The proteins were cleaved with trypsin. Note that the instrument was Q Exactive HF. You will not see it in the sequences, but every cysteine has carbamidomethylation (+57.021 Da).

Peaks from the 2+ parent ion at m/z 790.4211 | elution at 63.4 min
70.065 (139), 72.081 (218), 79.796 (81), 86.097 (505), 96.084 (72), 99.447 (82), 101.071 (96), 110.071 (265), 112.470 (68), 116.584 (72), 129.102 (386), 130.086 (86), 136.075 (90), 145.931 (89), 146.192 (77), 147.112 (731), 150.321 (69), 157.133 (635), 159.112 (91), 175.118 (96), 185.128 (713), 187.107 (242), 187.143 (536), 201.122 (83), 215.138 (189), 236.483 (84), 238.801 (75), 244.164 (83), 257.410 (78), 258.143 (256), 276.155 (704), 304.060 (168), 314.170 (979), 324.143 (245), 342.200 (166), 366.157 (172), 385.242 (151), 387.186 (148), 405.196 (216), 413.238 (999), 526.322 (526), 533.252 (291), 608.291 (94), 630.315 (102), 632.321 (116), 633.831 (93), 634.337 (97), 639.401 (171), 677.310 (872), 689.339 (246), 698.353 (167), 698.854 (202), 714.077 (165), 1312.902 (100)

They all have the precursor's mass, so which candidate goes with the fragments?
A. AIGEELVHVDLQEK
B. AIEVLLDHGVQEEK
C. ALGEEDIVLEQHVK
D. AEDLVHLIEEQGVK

Answer: B

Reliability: 0.99
Annotated peaks:
- 72.08: imm V
- 86.10: imm L/I
- 101.07: imm Q
- 110.07: imm H
- 129.10: y1-H2O
- 130.09: y1-NH3
- 147.11: y1
- 157.13: a2
- 185.13: b2
- 258.14: y2-H2O
- 276.16: y2
- 314.17: b3
- 342.20: int IEV
- 385.24: a4
- 387.19: y3-H2O
- 405.20: y3
- 413.24: b4
- 526.32: b5
- 533.25: y4
- 632.32: y5
- 633.83: y11++
- 634.34: y11++ 13C
- 639.40: b6
- 689.34: y6
- 698.35: y12++
- 698.85: y12++ 13C